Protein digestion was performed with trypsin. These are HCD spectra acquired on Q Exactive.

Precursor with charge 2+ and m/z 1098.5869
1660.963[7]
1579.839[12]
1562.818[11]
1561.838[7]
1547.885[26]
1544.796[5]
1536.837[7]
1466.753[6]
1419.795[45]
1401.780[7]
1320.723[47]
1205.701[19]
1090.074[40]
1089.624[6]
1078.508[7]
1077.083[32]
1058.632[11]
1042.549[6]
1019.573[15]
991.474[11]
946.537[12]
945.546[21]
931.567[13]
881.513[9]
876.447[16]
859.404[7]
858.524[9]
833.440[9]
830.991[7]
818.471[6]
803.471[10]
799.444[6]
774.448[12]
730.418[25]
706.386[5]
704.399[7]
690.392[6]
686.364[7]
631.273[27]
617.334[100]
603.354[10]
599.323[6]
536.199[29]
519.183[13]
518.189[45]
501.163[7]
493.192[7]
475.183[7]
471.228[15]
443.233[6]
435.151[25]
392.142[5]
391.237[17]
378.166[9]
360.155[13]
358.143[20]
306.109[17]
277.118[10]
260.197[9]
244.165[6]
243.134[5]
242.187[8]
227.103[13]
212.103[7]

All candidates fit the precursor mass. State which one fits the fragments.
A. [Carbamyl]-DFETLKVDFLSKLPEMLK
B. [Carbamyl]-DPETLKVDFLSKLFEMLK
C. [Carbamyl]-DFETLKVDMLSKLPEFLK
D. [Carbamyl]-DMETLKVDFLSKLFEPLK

Option A.

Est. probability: 0.90
Marked peaks: 227.103 is internal PE; 242.187 is y2-H2O; 260.197 is y2; 277.118 is internal FE; 306.109 is b2; 358.143 is internal PEM; 360.155 is internal FET-H2O; 378.166 is internal FET; 391.237 is y3; 435.151 is b3; 471.228 is internal LPEM; 518.189 is b4-H2O; 536.199 is b4; 599.323 is y5-H2O; 603.354 is y10^2+; 617.334 is y5; 631.273 is b5-H2O; 730.418 is y6; 774.448 is y13^2+; 830.991 is y14^2+; 876.447 is b7; 881.513 is y15^2+; 945.546 is y8; 991.474 is b8; 1019.573 is y17^2+; 1058.632 is y9; 1090.074 is precursor-NH3^2+; 1205.701 is y10; 1320.723 is y11; 1401.780 is y12-H2O; 1419.795 is y12; 1466.753 is b12; 1547.885 is y13; 1561.838 is b13-H2O; 1562.818 is b13-NH3; 1579.839 is b13; 1660.963 is y14